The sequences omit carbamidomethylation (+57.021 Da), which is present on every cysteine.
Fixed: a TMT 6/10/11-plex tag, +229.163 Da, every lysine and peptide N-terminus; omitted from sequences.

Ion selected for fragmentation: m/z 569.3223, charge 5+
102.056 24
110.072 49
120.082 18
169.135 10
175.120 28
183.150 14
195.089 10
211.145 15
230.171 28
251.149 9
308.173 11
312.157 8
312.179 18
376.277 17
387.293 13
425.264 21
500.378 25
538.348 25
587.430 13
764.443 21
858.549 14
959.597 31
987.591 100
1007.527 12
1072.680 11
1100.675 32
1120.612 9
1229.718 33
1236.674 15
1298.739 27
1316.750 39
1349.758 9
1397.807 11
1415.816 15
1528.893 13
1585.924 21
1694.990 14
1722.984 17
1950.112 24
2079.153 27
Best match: KPSSEIESVLGHLNEPELIHR
Match confidence: confident, 99%
Other contenders: none
Modified residues: only the fixed ones | Formula: C120[13C]8H210N32[15N]2O38 | Calculated mass: 2841.5754 Da | Precursor mass error: -0.1 ppm | Intensity explained: 83% | Backbone bonds with an ion: 17 of 20 | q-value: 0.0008 | Protein match: Glutamate 5-kinase (proB, Q0K6P7) | Observed mass: 2841.575 Da | Order not fixed by the main ion series: P2-S4, P16-E17
Assigned peaks: {"175.120": "y1", "312.179": "y2", "425.264": "y3", "538.348": "y4", "764.443": "y6", "1007.527": "y8", "1120.612": "y9", "587.430": "b1", "858.549": "b4", "987.591": "b5", "1100.675": "b6", "1229.718": "b7", "1316.750": "b8", "1415.816": "b9", "1528.893": "b10", "1585.924": "b11", "1722.984": "b12", "1950.112": "b14", "2079.153": "b15", "1298.739": "b8-H2O", "1397.807": "b9-H2O", "959.597": "a5", "1072.680": "a6", "1694.990": "a12", "195.089": "int GH", "251.149": "int HL", "308.173": "int LGH", "102.056": "Imm-E", "110.072": "Imm-H", "230.171": "intact tag"}

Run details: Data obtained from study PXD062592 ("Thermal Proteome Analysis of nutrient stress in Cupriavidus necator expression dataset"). Sample from Cupriavidus necator H16. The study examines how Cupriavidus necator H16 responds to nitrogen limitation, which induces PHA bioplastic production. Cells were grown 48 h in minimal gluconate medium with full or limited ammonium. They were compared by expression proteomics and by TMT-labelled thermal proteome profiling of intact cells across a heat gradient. Experimental condition: strain: H16; material: cells. The digestion used trypsin. Measured on Q Exactive. Charge deconvolution was applied to those fragments whose charge was readable.